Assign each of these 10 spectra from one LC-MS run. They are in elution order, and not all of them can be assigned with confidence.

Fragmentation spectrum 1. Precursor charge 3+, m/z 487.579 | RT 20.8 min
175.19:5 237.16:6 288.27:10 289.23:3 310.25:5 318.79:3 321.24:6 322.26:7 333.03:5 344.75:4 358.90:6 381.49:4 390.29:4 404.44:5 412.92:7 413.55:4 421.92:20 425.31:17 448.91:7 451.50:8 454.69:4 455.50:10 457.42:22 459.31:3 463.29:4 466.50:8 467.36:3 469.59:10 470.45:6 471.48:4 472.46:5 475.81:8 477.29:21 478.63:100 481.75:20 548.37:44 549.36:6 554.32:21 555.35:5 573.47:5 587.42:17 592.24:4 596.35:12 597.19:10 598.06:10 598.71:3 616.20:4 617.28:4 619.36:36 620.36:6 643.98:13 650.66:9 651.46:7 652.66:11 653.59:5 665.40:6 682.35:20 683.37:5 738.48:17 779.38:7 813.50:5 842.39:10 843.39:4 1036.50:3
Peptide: (tmtpro)-GN(deam)AAC(cam)QEHLR
Reliability: very likely
Cleavages seen: 8 of 9
Neutral mass: 1459.715 Da
Identified fragments: {"y1": 175.19, "y2": 288.27, "b5++": 390.29, "y6++": 421.92, "y3": 425.31, "y7++": 457.42, "b2-H2O": 459.31, "b2": 477.29, "precursor-H2O+++": 481.75, "b3": 548.37, "b3 iso1": 549.36, "y4": 554.32, "y4 iso1": 555.35, "b8++": 587.42, "b4": 619.36, "b4 iso1": 620.36, "b9++": 643.98, "y5-NH3": 665.40, "y5": 682.35, "y5 iso1": 683.37, "b5": 779.38, "y6": 842.39, "y6 iso1": 843.39, "b7": 1036.50}

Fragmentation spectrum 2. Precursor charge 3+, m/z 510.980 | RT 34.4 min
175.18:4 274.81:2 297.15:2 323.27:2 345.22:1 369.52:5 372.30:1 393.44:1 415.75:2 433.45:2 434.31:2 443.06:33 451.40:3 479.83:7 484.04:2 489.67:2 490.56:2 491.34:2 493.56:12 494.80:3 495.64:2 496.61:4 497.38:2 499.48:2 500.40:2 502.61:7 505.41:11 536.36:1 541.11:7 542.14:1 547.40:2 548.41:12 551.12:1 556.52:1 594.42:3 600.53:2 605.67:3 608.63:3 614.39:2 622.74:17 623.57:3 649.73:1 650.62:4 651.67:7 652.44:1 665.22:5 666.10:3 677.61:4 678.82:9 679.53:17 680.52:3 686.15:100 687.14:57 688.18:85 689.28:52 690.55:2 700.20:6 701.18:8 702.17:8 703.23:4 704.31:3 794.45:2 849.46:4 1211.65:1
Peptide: (tmtpro)-K(tmtpro)QTNYLR
Reliability: very likely
Cleavages seen: 5 of 6
Neutral mass: 1529.918 Da
Identified fragments: {"y1": 175.18, "y3-NH3": 434.31, "y3": 451.40, "b3++": 484.04, "precursor-H2O+++": 505.41, "b4++": 541.11, "y4-NH3": 548.41, "b5++": 622.74, "b6++": 678.82, "y6": 794.45}

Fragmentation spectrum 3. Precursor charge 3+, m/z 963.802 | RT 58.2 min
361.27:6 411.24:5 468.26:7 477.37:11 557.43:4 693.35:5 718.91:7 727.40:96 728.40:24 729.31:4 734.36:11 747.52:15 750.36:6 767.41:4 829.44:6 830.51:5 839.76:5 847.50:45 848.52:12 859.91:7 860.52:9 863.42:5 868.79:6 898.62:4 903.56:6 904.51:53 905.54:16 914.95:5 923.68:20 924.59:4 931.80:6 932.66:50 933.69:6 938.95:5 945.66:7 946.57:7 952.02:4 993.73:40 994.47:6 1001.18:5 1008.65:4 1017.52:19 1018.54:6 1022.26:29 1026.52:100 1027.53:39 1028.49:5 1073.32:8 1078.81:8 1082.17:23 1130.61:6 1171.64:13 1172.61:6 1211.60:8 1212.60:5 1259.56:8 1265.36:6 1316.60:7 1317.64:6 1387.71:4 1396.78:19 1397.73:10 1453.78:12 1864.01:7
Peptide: (tmtpro)-GDP(ox)GSLGPP(ox)GPQGPQGQP(ox)GEP(ox)GPVGER
Reliability: likely
Neutral mass: 2888.384 Da
Identified fragments: {"y3": 361.27, "b2": 477.37, "y5": 557.43, "y7": 727.40, "y7 iso1": 728.40, "b5": 734.36, "y15++": 747.52, "b6-H2O": 829.44, "b6": 847.50, "b6 iso1": 848.52, "b7": 904.51, "b7 iso1": 905.54, "b17-H2O++": 923.68, "b17++": 932.66, "y20++": 993.73, "b19++": 1017.52, "y21++": 1022.26, "y10": 1026.52, "y10 iso1": 1027.53, "b20-H2O++": 1073.32, "y22++": 1078.81, "b20++": 1082.17, "b10": 1171.64, "b10 iso1": 1172.61, "y12": 1211.60, "y12 iso1": 1212.60, "b24++": 1265.36, "b12": 1396.78, "b12 iso1": 1397.73, "b13": 1453.78, "b17": 1864.01}

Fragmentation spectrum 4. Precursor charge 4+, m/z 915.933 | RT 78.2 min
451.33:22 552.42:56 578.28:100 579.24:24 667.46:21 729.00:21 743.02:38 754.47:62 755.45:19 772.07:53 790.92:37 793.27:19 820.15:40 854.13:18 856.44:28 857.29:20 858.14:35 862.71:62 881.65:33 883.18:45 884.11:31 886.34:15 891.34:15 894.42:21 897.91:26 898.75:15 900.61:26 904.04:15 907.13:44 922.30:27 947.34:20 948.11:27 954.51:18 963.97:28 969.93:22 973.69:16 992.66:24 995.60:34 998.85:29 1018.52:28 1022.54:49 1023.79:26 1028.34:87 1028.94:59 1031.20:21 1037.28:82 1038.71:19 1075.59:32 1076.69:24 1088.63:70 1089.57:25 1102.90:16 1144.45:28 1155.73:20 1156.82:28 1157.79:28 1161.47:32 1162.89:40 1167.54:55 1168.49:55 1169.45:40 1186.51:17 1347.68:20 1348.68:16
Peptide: (tmtpro)-SAN(deam)GFPYREEEEGAFGEHGSQGTYSDTK(tmtpro) isolated at M+1
Reliability: very likely
Cleavages seen: 13 of 27
Protein: Microtubule-associated protein 2 (Map2, P15146)
Neutral mass: 3659.703 Da (M+1 peak)
Identified fragments: {"y1": 451.33, "y2": 552.42, "b3": 578.28, "b3 iso1": 579.24, "y3": 667.46, "b10++": 729.00, "y11++": 743.02, "y4": 754.47, "y4 iso1": 755.45, "b18+++": 772.07, "b19+++": 790.92, "b12++": 858.14, "b21+++": 862.71, "b22+++": 881.65, "y14-H2O++ or y5-NH3": 900.61, "y16++": 973.69, "b15++": 995.60, "y6": 1018.52, "y25+++": 1028.34, "y7": 1075.59, "y7 iso1": 1076.69, "b17++": 1088.63, "y18++": 1102.90, "y10": 1347.68, "y10 iso1": 1348.68}

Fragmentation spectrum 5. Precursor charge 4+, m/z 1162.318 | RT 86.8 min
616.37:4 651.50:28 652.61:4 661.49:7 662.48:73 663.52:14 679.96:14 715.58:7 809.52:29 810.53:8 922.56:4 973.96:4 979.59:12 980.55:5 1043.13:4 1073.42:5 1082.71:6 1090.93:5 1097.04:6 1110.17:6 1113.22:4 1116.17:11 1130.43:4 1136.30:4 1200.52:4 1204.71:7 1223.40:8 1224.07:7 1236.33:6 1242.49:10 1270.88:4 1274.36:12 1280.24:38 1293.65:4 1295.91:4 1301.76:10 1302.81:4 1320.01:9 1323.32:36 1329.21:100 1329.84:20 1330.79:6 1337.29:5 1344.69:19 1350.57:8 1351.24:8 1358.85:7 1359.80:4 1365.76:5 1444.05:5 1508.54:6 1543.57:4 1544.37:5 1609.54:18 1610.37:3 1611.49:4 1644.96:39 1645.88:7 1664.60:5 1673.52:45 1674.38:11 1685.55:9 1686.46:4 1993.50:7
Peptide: TGASEAVPSEGK(tmtpro)GELEHSQQEEDGEEAMAGPPQGLFPGGK(tmtpro)
Reliability: very likely
Cleavages seen: 11 of 39
Protein: Chromogranin-A (Chga, P10354)
Neutral mass: 4645.243 Da
Identified fragments: {"b7": 616.37, "y10++": 651.50, "y4": 662.48, "y4 iso1": 663.52, "y11++": 679.96, "y12++": 715.58, "y5": 809.52, "y5 iso1": 810.53, "y6": 922.56, "y7": 979.59, "y7 iso1": 980.55, "b30+++": 1116.17, "y9": 1204.71, "b33+++": 1223.40, "b34+++": 1242.49, "b35+++": 1280.24, "y10": 1301.76, "y10 iso1": 1302.81, "y23-H2O++ or b36-H2O+++": 1323.32, "b36+++": 1329.21, "y33+++": 1344.69, "b23++": 1350.57, "y11": 1358.85, "y11 iso1": 1359.80, "b26++": 1508.54, "b28++": 1609.54, "b29++": 1644.96, "b30++": 1673.52}

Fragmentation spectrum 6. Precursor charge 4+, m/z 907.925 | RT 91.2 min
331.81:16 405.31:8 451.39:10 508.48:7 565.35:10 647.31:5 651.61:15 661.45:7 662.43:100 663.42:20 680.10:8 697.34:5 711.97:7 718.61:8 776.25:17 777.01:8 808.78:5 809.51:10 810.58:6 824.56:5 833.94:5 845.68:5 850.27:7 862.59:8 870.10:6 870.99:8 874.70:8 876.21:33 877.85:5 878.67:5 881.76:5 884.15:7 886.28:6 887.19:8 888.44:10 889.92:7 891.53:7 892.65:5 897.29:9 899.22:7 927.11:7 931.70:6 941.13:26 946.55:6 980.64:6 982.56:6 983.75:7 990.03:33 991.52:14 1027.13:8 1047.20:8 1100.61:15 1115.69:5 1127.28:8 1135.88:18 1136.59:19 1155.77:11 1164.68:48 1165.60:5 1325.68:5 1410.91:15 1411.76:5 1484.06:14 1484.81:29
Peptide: (tmtpro)-GELEHS(ph)QQEEDGEEAM(ox)AGPPQGLFPGGK(tmtpro)
Reliability: very likely
Cleavages seen: 17 of 27
Protein: Chromogranin-A (Chga, P10354)
Neutral mass: 3627.671 Da
Identified fragments: {"y4++": 331.81, "y5++": 405.31, "y1": 451.39, "y2": 508.48, "y3": 565.35, "b8++": 647.31, "y10++": 651.61, "y4": 662.43, "y4 iso1": 663.42, "y11++": 680.10, "b9++": 711.97, "b10++": 776.25, "y5": 809.51, "y5 iso1": 810.58, "y14++": 824.56, "b11++": 833.94, "b12++": 862.59, "b13-H3PO4++": 877.85, "b13++": 927.11, "b14++": 991.52, "b15++": 1027.13, "b16++": 1100.61, "b18-H3PO4++": 1115.69, "b17++": 1135.88, "b18-H2O++": 1155.77, "b18++": 1164.68, "b21++": 1325.68, "b23++": 1410.91, "b24++ or b25-H3PO4++": 1484.06}

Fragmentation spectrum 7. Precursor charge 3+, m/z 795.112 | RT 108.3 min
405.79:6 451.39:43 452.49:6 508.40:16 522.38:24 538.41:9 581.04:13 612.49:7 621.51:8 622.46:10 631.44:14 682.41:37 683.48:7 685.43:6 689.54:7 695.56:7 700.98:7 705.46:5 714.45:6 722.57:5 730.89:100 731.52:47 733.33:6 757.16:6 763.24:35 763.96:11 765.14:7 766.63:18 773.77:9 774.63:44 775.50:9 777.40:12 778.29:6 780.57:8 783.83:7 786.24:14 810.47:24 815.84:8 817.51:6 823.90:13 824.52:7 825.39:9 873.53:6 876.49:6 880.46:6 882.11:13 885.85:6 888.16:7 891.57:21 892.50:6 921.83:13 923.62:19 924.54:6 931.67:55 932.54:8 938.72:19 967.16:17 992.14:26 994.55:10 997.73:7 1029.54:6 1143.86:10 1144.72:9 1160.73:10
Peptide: (tmtpro)-SALLQDDITQAIQC(cam)AK(tmtpro)
Reliability: near certain
Cleavages seen: 10 of 15
Neutral mass: 2382.314 Da
Identified fragments: {"y4++": 405.79, "y1": 451.39, "y1 iso1": 452.49, "y2": 522.38, "b8++": 581.04, "y8++": 612.49, "b9-H2O++": 622.46, "b9++": 631.44, "y3": 682.41, "y3 iso1": 683.48, "b4": 689.54, "b10++": 695.56, "b11++": 730.89, "y11++": 783.83, "y4": 810.47, "b5": 817.51, "y5": 923.62, "y5 iso1": 924.54, "b14++": 931.67, "b15++": 967.16, "y6": 994.55, "b7-H2O": 1029.54, "b8": 1160.73}

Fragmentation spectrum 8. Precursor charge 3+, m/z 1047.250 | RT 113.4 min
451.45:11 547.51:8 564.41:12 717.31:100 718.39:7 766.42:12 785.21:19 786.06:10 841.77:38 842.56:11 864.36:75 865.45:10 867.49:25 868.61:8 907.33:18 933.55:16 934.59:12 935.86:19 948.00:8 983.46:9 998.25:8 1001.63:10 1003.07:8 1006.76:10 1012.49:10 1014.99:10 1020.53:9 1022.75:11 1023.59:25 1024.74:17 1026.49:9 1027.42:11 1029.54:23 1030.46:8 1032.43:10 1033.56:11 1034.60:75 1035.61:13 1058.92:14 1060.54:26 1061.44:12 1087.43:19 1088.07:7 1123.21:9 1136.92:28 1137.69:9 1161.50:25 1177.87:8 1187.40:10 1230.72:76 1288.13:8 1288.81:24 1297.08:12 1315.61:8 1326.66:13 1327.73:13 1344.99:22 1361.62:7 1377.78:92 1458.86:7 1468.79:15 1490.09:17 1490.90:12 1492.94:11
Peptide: (tmtpro)-LEPSK(tmtpro)EYLIMGMDGVTSDLK(tmtpro) isolated at M+1
Reliability: near certain
Cleavages seen: 13 of 19
Neutral mass: 3138.728 Da (M+1 peak)
Identified fragments: {"y1": 451.45, "y2": 564.41, "y4": 766.42, "b8++": 785.21, "b9++": 841.77, "y5": 867.49, "y5 iso1": 868.61, "b10++": 907.33, "b11++": 935.86, "y7": 1023.59, "y7 iso1": 1024.74, "b13++": 1058.92, "b14++": 1087.43, "b15++": 1136.92, "b16++": 1187.40, "b17++": 1230.72, "y18++": 1297.08, "y10": 1326.66, "y10 iso1": 1327.73, "b19++": 1344.99, "y19++": 1361.62}

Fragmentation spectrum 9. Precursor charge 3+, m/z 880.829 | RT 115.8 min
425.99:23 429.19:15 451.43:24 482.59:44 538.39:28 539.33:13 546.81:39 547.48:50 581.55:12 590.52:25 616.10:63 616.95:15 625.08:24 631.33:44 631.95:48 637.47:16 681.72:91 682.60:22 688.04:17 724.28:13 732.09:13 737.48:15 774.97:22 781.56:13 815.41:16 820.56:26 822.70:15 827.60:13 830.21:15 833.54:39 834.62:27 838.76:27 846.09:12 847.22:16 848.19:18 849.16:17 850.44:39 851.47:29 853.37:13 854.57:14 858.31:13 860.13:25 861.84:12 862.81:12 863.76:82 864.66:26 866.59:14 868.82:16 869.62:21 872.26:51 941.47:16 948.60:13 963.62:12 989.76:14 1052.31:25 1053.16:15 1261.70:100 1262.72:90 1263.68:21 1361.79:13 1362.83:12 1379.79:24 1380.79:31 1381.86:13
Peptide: (tmtpro)-ITM(ox)ALLESSLPDTDPVVSK(tmtpro)
Reliability: near certain
Cleavages seen: 11 of 18
Neutral mass: 2639.465 Da
Identified fragments: {"y1": 451.43, "y2": 538.39, "y2 iso1": 539.33, "b7++": 546.81, "b9-H2O++": 625.08, "y9++": 631.33, "y3": 637.47, "y10++": 688.04, "b4": 737.48, "y12++": 774.97, "y5": 833.54, "b13++": 847.22, "b5": 850.44, "y6": 948.60, "b6": 963.62, "b17++": 1052.31, "y9": 1261.70, "y9 iso1": 1262.72, "b10-H2O": 1361.79, "b10-H2O iso1": 1362.83, "b10": 1379.79}

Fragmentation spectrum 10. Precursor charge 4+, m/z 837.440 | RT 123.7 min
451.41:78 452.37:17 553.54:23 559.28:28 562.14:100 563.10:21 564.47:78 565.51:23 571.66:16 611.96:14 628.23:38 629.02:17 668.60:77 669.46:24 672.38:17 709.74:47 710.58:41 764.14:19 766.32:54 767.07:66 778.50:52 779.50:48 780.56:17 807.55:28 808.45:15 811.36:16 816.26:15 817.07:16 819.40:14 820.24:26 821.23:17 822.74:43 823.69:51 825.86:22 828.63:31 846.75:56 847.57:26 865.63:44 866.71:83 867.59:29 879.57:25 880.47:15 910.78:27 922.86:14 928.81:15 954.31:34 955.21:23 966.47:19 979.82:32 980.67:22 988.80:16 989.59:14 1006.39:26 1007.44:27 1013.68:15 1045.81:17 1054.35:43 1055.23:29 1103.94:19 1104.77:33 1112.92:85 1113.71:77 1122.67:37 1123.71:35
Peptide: (tmtpro)-MQTTIQDNVENLQSSMVPFANELK(tmtpro) isolated at M+1
Reliability: very likely
Cleavages seen: 8 of 23
Protein: Apolipoprotein A-IV (Apoa4, P02651)
Neutral mass: 3345.731 Da (M+1 peak)
Identified fragments: {"y1": 451.41, "y1 iso1": 452.37, "y2": 564.47, "y2 iso1": 565.51, "y11++": 764.14, "y4": 807.55, "y4 iso1": 808.45, "b12++": 846.75, "b5": 879.57, "b5 iso1": 880.47, "b13++": 910.78, "b14++": 954.31, "y15++": 1006.39, "y17++ or b17++": 1112.92, "y7 or b7": 1122.67}

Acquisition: Sample source (organism): Rattus norvegicus. Sample conditions: material: neurointermediate lobe of pituitary; strain: Sprague Dawley; fraction: 10. The protein sample was treated with trypsin for digestion. How were the spectra acquired? On Orbitrap Fusion Lumos, using CID. Low-resolution MS/MS; allow 0.5 m/z on fragment masses.